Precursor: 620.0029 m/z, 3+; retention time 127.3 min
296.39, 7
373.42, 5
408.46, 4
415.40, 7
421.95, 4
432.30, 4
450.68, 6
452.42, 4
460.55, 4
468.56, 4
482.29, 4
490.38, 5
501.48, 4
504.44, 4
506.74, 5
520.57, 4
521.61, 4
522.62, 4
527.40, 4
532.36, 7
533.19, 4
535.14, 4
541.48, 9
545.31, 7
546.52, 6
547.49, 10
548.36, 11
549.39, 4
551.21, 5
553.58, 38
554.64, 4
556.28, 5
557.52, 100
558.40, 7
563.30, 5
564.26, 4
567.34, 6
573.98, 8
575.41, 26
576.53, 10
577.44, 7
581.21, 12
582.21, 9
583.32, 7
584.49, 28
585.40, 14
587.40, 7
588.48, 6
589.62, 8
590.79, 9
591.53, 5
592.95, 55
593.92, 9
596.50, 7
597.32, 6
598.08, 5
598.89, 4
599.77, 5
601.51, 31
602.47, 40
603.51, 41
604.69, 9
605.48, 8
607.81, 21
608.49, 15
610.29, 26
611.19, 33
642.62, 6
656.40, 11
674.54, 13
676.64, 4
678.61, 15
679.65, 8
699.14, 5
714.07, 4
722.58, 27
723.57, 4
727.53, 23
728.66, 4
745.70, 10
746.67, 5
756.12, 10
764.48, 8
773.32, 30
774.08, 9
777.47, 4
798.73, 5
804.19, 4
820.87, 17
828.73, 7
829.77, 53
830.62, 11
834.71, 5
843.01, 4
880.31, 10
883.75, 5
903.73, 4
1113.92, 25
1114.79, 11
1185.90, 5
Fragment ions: 678.61: y5, 834.71: y7, 903.73: y8, 452.42: y8 2+, 1113.92: y10, 557.52: y10 2+, 592.95: y11 2+, 642.62: y12 2+, 773.32: y14 2+, 829.77: y15 2+, 880.31: y16 2+, 415.40: b4, 575.41: b5, 674.54: b6, 745.70: b7, 541.48: b11 2+, 296.39: b3-H2O, 656.40: b6-H2O, 727.53: b7-H2O, 547.49: a5, 576.53: b5 13C, 679.65: y5 13C, 728.66: b7-H2O 13C, 746.67: b7 13C, 1114.79: y10 13C
What it could be:
- VTLTC(+57.02)VAPLS(-18.01)GVDFQLR: probable
Elemental formula: C83H136N22O24S
Precursor mass error: +2.7 ppm
Matched intensity: 40%
Neutral mass: 1856.987 Da
Order not shown by the fragments: P8-L9, D13-R17

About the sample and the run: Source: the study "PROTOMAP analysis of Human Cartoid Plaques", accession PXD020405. Biological source: Homo sapiens. Conditions of this sample: material: carotid atherosclerotic plaque tissue; clinical group: carotid atherosclerosis; method: SDS-PAGE in-gel tryptic digest, label-free LC-MS/MS; fraction: gel band 8. The enzyme used for digestion was trypsin. Fragmentation used: CID. Low-resolution MS/MS; allow 0.5 m/z on fragment masses.